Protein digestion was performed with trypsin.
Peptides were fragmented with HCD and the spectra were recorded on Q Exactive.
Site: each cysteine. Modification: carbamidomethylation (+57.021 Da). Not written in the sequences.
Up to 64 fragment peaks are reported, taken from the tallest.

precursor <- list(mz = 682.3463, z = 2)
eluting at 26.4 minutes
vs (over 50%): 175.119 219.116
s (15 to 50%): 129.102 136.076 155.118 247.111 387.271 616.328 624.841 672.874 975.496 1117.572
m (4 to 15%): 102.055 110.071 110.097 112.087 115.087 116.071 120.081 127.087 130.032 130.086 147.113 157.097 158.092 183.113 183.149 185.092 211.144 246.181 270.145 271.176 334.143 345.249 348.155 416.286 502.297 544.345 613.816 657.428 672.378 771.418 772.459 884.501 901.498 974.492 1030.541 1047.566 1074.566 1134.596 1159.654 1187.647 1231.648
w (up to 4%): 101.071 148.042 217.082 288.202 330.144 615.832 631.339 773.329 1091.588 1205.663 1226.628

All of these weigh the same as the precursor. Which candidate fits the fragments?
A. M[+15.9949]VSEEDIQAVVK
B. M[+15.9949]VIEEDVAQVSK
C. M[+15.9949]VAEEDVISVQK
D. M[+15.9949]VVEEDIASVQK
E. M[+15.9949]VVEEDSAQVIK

A fits best. Matched b and y ions stand at 12 for A, 3 for B, 3 for C, 3 for D and 3 for E.

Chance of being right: 0.99
Peak labels: 101.071 -> Q immonium, 102.055 -> E immonium, 129.102 -> y1-H2O, 130.086 -> y1-NH3, 147.113 -> y1, 183.113 -> b2-CH4SO, 219.116 -> a2, 246.181 -> y2, 247.111 -> b2, 270.145 -> b3-CH4SO, 334.143 -> b3, 345.249 -> y3, 416.286 -> y4, 544.345 -> y5, 657.428 -> y6, 772.459 -> y7, 901.498 -> y8, 1030.541 -> y9, 1117.572 -> y10
Looks chimeric with: IPSYIREDVLR/2 at m/z 680.88, with 175.119 -> y1, 211.144 -> b2, 288.202 -> y2, 387.271 -> y3, 502.297 -> y4, 631.339 -> y5, 974.492 -> b8